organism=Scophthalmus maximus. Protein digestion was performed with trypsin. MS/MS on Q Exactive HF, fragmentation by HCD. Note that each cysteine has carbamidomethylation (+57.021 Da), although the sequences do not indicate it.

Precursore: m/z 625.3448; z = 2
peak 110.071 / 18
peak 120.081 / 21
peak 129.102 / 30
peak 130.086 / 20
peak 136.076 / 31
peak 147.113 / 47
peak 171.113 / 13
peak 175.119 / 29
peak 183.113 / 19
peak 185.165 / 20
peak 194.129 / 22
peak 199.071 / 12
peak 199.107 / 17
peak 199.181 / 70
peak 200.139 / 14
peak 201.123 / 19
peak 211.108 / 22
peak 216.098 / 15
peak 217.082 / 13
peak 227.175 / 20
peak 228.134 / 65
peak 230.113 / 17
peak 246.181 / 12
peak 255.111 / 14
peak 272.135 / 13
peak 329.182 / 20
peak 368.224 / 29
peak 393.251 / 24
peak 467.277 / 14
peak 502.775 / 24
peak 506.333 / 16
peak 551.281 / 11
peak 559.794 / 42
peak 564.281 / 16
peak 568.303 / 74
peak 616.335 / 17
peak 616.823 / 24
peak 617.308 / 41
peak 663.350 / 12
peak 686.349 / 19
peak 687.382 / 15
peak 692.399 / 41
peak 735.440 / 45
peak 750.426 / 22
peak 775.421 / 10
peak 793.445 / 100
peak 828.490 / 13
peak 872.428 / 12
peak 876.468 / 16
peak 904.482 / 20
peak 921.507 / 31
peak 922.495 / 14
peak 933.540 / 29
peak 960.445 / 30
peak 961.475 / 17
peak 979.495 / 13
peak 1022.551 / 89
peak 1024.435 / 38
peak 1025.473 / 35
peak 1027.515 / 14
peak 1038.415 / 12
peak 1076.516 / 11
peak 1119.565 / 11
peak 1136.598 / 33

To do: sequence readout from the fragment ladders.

The 2+ precursor at m/z 625.3448 corresponds to a neutral mass of 1248.675 Da.

y ladder from the C-terminus, baseline water + proton = 19.018:
y1 147.113: +128.095 = K
y2 246.181: +99.068 = V
y3 393.251: +147.070 = F
y4 506.333: +113.082 = L/I
y ion 692.399: +186.066 = possibly W, or A + D, or E + G (order not shown)
y ion 793.445: +101.046 = T
y ion 921.507: +128.062 = Q
y ion 1022.551: +101.044 = T
y ion 1136.598: +114.047 = N
Whole peptide (MH+) minus the last y ion: 113.08 = L/I

With a proton (1.007) as the starting point, the b ladder from the N-terminus reads:
b2 228.134: +227.127 = possibly A + R, or L/I + N, or Q + V (order not shown)
b3 329.182: +101.048 = T

That gives LNTQT<186.066>LFVK; these steps do not settle the rest. Read L as L or I.

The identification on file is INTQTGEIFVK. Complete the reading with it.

GE weighs 186.064, for the gap of 186.066.
Calculated mass 1248.671 Da; observed 1248.675 Da.

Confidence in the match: high
Explained peaks: 120.081 = immonium F; 129.102 = y_1-H2O; 130.086 = y_1-NH3; 147.113 = y_1; 200.139 = a_2; 211.108 = b_2-NH3; 216.098 = internal-NT; 228.134 = b_2; 230.113 = internal-TQ; 246.181 = y_2; 329.182 = b_3; 393.251 = y_3; 502.775 = y_9-H2O++; 506.333 = y_4; 559.794 = y_10-H2O++; 616.335 = precursor-H2O++; 692.399 = y_6; 793.445 = y_7; 904.482 = y_8-NH3; 921.507 = y_8; 1022.551 = y_9; 1119.565 = y_10-NH3; 1136.598 = y_10